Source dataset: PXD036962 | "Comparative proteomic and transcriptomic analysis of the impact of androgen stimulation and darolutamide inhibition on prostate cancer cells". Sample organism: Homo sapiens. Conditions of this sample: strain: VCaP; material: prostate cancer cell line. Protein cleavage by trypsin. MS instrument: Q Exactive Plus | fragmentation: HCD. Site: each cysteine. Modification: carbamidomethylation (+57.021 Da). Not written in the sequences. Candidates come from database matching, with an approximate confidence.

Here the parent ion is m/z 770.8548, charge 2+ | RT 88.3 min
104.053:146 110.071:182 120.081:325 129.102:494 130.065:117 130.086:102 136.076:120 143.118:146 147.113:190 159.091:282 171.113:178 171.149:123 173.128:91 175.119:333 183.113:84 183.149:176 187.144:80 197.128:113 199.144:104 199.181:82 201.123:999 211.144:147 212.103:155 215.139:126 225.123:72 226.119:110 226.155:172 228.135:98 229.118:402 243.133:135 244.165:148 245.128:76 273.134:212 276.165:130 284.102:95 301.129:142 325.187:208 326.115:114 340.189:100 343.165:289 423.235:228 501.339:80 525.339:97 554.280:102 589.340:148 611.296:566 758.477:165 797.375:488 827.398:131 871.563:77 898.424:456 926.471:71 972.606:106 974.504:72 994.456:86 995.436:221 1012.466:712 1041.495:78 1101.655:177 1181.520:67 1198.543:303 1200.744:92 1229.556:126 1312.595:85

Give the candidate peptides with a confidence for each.
DLNWNTWGMFTR - secure

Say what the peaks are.
| m/z | ion |
|---|---|
| 201.123 | a2 |
| 1012.466 | y8 |
| 611.296 | y5 |
| 797.375 | y6 |
| 898.424 | y7 |
| 229.118 | b2 |
| 175.119 | y1 |
| 120.081 | F immonium |
| 1198.543 | y9 |
| 343.165 | b3 |
| 159.091 | W immonium |
| 423.235 | y3 |
| 995.436 | y8-NH3 |
| 273.134 | NW-CO internal |
| 104.053 | M immonium |
| 301.129 | NW internal |
| 276.165 | y2 |
| 554.280 | y4 |
| 228.135 | LN internal |
| 994.456 | y8-H2O |
| 1312.595 | y10 |
| 1181.520 | y9-NH3 |

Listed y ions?
y1, y2, y3, y4, y5, y6, y7, y8, y9 and y10.

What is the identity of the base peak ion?
The ion a2 gives the peak at m/z 201.123; it corresponds to the first 2 residues (DL), charge 1+, minus CO.